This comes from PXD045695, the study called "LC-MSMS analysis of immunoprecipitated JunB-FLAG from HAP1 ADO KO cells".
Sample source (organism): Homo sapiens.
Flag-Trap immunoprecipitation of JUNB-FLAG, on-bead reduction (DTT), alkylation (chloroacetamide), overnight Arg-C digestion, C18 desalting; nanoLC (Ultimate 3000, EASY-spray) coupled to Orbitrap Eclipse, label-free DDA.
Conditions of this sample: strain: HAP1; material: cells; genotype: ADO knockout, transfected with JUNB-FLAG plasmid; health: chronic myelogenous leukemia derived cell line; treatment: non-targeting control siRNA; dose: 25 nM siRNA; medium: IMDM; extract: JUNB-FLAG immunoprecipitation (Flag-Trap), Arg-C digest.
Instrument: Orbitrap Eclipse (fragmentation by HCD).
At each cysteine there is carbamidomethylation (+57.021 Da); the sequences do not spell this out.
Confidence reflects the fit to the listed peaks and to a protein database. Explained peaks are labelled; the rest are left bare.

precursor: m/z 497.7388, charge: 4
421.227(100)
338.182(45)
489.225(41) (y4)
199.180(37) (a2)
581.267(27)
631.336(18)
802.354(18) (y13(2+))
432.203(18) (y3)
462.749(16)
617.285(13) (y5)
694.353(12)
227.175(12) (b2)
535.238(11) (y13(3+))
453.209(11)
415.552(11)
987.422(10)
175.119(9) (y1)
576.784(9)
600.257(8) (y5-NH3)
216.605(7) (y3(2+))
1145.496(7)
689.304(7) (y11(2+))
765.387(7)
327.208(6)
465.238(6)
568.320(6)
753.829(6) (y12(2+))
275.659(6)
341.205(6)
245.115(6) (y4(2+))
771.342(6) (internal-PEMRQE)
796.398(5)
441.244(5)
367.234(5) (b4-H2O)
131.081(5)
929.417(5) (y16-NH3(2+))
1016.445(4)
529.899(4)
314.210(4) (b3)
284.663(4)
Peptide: IISAPEMRQESEQGPCR (0.99)
Chemical formula: C80H134N26O29S2
Precursor error: +0.5 ppm
Share of listed intensity explained: 39%
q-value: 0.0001
Order not fixed by the main ion series: M7-E12, P15-C16